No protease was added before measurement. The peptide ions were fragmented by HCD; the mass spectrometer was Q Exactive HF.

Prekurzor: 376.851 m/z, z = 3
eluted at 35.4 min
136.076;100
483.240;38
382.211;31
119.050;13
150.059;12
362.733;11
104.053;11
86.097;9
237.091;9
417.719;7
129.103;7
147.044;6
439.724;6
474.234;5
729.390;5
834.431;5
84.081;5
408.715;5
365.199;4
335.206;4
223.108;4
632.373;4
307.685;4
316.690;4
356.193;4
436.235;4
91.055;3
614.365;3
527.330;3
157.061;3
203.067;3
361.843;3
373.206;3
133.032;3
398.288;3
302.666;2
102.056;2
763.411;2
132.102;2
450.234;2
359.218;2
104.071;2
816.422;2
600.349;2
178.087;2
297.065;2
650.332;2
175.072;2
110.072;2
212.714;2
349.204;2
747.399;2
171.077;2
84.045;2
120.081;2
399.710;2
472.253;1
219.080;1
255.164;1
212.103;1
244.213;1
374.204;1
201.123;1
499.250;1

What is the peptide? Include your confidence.
YSDLRKESM
Reliability: secure

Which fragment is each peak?
imm E-18 (84.045) | imm K-17 (84.081) | imm L/I (86.097) | imm E (102.056) | imm M (104.053) | imm Y (136.076) | y1 (150.059) | int(SD-28) (175.072) | int(SD) (203.067) | y2-18 (219.080) | a2 (223.108) | y2 (237.091) | b6-18(2+) (373.206) | b6(2+) (382.211) | int(LRK) (398.288) | y7(2+) (439.724) | int(SDLR) (472.253) | y8-18(2+) (474.234) | y8(2+) (483.240) | int(LRKE) (527.330) | y5 (650.332) | b6 (763.411)

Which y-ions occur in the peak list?
y1, y2, y5, y7 and y8.

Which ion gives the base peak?
Identity of m/z 136.076: imm Y - the immonium ion of tyrosine.